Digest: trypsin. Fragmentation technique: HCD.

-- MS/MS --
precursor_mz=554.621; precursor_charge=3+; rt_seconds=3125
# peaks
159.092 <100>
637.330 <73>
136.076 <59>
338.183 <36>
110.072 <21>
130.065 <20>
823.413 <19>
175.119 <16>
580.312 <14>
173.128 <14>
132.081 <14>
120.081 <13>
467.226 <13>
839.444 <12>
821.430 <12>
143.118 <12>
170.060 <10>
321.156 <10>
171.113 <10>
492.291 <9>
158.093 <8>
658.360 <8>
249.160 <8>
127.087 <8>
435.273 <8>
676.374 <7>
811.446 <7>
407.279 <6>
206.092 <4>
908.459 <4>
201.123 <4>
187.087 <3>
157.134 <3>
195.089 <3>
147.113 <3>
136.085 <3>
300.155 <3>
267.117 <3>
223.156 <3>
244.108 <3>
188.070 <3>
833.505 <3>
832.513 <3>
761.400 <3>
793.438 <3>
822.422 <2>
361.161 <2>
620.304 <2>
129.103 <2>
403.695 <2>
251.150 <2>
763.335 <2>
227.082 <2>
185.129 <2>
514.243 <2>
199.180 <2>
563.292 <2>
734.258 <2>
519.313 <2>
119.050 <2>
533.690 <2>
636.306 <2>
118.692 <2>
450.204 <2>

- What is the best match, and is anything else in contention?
  LALHGPSYWGLEYR, 99%

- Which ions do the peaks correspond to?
  110.072: H immonium
136.076: Y immonium
143.118: int GL-CO
157.134: a2
158.093: y1-NH3
159.092: W immonium
171.113: int GL
175.119: y1
185.129: b2
195.089: int HG
223.156: int LH-CO
244.108: int WG
251.150: int LH
300.155: int GLE
321.156: y2-NH3
338.183: y2
403.695: y6-NH3++
407.279: a4
435.273: b4
450.204: y3-NH3
467.226: y3
492.291: b5
580.312: y4
620.304: y5-NH3
637.330: y5
676.374: b7
811.446: a8
821.430: b8-H2O
823.413: y6
839.444: b8

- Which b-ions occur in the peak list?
  b2, b4, b5, b7 and b8.

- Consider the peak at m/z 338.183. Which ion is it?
  The identity of the m/z 338.183 peak is y2: the last 2 residues (YR), charge 1+.

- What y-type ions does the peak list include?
  y1, y2, y3, y4, y5 and y6.

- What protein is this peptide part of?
  Envelope glycoprotein (env, Q60589, Mus musculus), residues 79 to 92; the same sequence is also encoded elsewhere (other genes: 6).